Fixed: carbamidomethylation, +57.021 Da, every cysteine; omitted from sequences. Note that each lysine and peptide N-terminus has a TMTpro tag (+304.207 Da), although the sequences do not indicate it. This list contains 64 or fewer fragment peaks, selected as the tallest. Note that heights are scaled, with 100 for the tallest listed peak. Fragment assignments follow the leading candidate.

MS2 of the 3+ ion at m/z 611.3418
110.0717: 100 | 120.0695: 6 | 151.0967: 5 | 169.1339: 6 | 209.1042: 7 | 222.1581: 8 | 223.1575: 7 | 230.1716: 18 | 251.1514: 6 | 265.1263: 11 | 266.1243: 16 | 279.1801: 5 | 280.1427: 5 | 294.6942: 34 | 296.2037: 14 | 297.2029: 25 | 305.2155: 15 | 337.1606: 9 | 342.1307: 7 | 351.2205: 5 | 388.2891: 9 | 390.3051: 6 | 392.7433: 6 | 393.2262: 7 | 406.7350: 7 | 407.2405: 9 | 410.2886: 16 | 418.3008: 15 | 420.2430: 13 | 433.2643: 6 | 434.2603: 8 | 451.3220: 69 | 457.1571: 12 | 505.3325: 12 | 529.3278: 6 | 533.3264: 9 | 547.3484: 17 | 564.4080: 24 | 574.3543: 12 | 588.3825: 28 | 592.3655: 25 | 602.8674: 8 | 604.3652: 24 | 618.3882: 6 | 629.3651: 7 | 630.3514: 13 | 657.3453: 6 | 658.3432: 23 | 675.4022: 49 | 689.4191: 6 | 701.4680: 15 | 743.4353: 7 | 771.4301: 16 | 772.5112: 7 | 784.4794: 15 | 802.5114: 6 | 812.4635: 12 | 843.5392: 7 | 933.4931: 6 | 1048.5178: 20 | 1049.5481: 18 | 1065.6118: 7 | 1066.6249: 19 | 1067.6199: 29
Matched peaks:
mz,ion
110.0717,H immonium
451.3220,y1
294.6942,y2^2
588.3825,y2
592.3655,b3
1048.5178,b7
305.2155,cleaved tag
418.3008,b1
574.3543,b3-18
505.3325,b2
457.1571,internal PEDD
342.1307,internal PED
689.4191,b4
933.4931,b6
390.3051,a1
Top candidate: LSSPEDDPVHK, firm, 99%
Modifications: only the fixed ones | Monoisotopic mass: 1830.9973 Da | Explained intensity: 39% | Bonds covered: 8 of 10 | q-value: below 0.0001 | Protein's organism: Mus musculus

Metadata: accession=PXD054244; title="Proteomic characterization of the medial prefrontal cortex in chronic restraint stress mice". The sample comes from Mus musculus. The sample: material: medial prefrontal cortex. Cleaved with trypsin. Measured on Orbitrap Fusion Lumos.